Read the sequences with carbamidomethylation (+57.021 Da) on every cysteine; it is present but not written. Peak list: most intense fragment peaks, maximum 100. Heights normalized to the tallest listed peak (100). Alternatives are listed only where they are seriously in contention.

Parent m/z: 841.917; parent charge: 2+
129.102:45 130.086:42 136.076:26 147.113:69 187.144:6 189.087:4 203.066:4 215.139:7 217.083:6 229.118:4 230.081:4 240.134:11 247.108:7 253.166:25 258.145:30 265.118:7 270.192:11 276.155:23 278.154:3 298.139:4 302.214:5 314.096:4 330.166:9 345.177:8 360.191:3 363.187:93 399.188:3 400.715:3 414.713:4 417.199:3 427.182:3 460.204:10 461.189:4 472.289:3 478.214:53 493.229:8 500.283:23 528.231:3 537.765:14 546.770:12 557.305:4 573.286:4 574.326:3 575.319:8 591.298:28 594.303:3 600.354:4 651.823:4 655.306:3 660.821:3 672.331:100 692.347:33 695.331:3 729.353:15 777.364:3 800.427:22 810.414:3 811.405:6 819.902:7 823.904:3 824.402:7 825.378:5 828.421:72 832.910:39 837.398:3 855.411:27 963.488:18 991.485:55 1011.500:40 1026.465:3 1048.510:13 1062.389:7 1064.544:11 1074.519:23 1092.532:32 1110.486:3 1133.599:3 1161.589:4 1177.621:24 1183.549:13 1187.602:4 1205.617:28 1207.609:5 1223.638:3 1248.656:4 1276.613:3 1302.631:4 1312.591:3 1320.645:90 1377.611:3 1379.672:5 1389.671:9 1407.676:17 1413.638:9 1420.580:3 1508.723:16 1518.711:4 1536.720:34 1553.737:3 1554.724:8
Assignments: [(147.11, "y1"), (276.16, "y2"), (363.19, "y3"), (478.21, "y4"), (591.30, "y5"), (692.35, "y6"), (855.41, "y7"), (1011.50, "y9"), (1183.55, "y11"), (1312.59, "y12"), (1413.64, "y13"), (270.19, "b2"), (500.28, "b4"), (557.31, "b5"), (672.33, "b6"), (729.35, "b7"), (828.42, "b8"), (414.71, "b8^2"), (991.49, "b9"), (1092.53, "b10"), (546.77, "b10^2"), (1205.62, "b11"), (1320.65, "b12"), (660.82, "b12^2"), (1407.68, "b13"), (1536.72, "b14"), (129.10, "y1-H2O"), (130.09, "y1-NH3"), (258.15, "y2-H2O"), (345.18, "y3-H2O"), (460.20, "y4-H2O"), (461.19, "y4-NH3"), (573.29, "y5-H2O"), (837.40, "y7-H2O"), (253.17, "b2-NH3"), (655.31, "b6-NH3"), (810.41, "b8-H2O"), (1074.52, "b10-H2O"), (537.77, "b10-H2O^2"), (1187.60, "b11-H2O"), (594.30, "b11-H2O^2"), (1302.63, "b12-H2O"), (651.82, "b12-H2O^2"), (1389.67, "b13-H2O"), (695.33, "b13-H2O^2"), (1518.71, "b14-H2O"), (472.29, "a4"), (800.43, "a8"), (963.49, "a9"), (1064.54, "a10"), (1177.62, "a11"), (1379.67, "a13"), (1508.72, "a14"), (832.91, "precursor-H2O^2"), (187.14, "TL-CO internal"), (189.09, "SE-CO internal"), (203.07, "N[Deamidated]S internal"), (215.14, "TL internal"), (217.08, "SE internal"), (229.12, "LN[Deamidated] internal"), (247.11, "YT-H2O internal"), (265.12, "YT internal"), (330.17, "TLN[Deamidated] internal"), (417.20, "TLN[Deamidated]S internal"), (493.23, "YTLN[Deamidated] internal"), (136.08, "imm Y")]
Candidates, best first:
1. LRTEGDGVYTLN[Deamidated]SEK | 0.99
Intensity explained: 90%; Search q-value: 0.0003; Precursor neutral mass: 1681.819 Da; Residues whose order the peaks leave open: L1-R2

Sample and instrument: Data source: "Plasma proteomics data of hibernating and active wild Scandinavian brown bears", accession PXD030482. The sample originates from Ursus arctos arctos. Plasma proteomics of wild subadult Scandinavian brown bears sampled during hibernation (winter) and in the active state (summer). Paired winter and summer samples from the same bears allow identification of proteins linked to hibernation physiology. Conditions of this sample: material: blood plasma (EDTA); extract: 50K MWCO filter permeate. The digest was prepared with trypsin. Data were collected with HCD fragmentation on Q Exactive HF.